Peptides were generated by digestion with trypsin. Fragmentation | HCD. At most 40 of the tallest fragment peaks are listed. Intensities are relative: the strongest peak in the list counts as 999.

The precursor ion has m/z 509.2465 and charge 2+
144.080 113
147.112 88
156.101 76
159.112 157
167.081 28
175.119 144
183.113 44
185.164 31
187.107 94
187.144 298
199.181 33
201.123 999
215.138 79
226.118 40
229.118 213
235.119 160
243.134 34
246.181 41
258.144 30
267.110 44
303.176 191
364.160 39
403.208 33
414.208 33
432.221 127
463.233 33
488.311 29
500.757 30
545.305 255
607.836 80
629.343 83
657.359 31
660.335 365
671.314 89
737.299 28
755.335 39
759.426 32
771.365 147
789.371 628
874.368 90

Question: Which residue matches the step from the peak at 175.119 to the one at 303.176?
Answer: The gap amounts to 128.057; the matching residue is glutamine (Q) at residue mass 128.059.

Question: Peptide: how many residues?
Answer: 8 residues long.

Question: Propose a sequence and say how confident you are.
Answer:
1. DIEDLEQR, 99%

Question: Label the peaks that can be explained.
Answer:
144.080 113 ?
147.112 88 ?
156.101 76 ?
159.112 157 ?
167.081 28 ?
175.119 144 y1
183.113 44 ?
185.164 31 ?
187.107 94 ?
187.144 298 ?
199.181 33 ?
201.123 999 a2
215.138 79 internal IE-CO
226.118 40 ?
229.118 213 b2
235.119 160 ?
243.134 34 internal IE
246.181 41 ?
258.144 30 ?
267.110 44 ?
303.176 191 y2
364.160 39 ?
403.208 33 ?
414.208 33 y3-H2O
432.221 127 y3
463.233 33 ?
488.311 29 ?
500.757 30 ?
545.305 255 y4
607.836 80 ?
629.343 83 ?
657.359 31 ?
660.335 365 y5
671.314 89 ?
737.299 28 ?
755.335 39 ?
759.426 32 ?
771.365 147 y6-H2O
789.371 628 y6
874.368 90 ?

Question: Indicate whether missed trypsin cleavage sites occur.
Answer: No missed cleavages.

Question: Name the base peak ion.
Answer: m/z 201.123 represents a2, namely the first 2 residues (DI), charge 1+, minus CO.

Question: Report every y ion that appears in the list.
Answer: y1, y2, y3, y4, y5 and y6.

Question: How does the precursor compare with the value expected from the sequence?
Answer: The deviation from the calculated m/z of 509.2460 is +1.0 ppm.